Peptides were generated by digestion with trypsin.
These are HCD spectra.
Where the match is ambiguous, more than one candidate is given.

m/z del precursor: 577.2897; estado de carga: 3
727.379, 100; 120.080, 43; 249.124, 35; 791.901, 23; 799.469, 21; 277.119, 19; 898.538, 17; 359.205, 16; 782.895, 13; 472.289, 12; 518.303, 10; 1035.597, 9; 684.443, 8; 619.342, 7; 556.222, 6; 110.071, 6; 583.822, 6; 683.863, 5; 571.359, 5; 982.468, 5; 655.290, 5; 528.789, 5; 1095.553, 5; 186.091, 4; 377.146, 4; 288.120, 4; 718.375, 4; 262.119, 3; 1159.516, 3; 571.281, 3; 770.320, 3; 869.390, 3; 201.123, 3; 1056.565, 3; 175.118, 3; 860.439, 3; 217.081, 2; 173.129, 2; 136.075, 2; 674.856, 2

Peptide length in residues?
It has 15 residues.

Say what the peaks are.
175.118,y1
359.205,y3
472.289,y4
571.359,y5
684.443,y6
799.469,y7
898.538,y8
1035.597,y9
518.303,y9(2+)
583.822,y10(2+)
619.342,y11(2+)
683.863,y12(2+)
727.379,y13(2+)
791.901,y14(2+)
277.119,b2
1159.516,b10
674.856,y12-H2O(2+)
718.375,y13-H2O(2+)
782.895,y14-H2O(2+)
249.124,a2
217.081,internal ES
288.120,internal SEA
110.071,imm. H
120.080,imm. F

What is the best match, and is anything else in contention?
FESEAMHVDLVLPSR
Estimated probability: 0.99

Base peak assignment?
The peak at m/z 727.379 is assigned to y13(2+), which represents the last 13 residues (SEAMHVDLVLPSR), charge 2+.

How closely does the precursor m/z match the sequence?
The m/z calculates to 577.2908, so the error is -1.9 ppm.